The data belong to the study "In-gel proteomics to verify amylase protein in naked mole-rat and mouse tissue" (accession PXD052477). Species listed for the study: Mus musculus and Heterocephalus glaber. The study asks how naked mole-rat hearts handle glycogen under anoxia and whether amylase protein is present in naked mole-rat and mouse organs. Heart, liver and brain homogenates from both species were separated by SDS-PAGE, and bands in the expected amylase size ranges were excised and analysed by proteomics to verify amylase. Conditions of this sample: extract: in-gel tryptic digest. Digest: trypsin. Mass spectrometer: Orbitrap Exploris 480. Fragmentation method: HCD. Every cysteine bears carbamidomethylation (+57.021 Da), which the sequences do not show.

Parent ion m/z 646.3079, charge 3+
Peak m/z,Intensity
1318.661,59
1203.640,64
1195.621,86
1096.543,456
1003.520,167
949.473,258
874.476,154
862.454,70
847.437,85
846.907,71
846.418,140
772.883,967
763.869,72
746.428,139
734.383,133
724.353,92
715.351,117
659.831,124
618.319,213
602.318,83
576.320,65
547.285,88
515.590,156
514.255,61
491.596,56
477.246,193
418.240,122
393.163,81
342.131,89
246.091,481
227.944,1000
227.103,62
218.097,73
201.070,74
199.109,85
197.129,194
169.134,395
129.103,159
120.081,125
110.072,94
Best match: MNFPEDSLEQKAESVGR
Match probability: 0.99
Mods: none
Molecular formula: C81H129N23O30S
Cleavage: one end was not made by the enzyme
Residues whose order the peaks leave open: M1-N2, S7-L8, S14-R17
Labelled peaks: 418.24 is y4 | 547.29 is y5 | 618.32 is y6 | 746.43 is y7 | 874.48 is y8 | 1003.52 is y9 | 1203.64 is y11 | 602.32 is y11^2 | 1318.66 is y12 | 659.83 is y12^2 | 724.35 is y13^2 | 772.88 is y14^2 | 515.59 is y14^3 | 846.42 is y15^2 | 246.09 is b2 | 393.16 is b3 | 715.35 is y13-H2O^2 | 763.87 is y14-H2O^2 | 218.10 is a2 | 199.11 is int. PE-CO | 227.10 is int. PE | 342.13 is int. PED | 120.08 is F immonium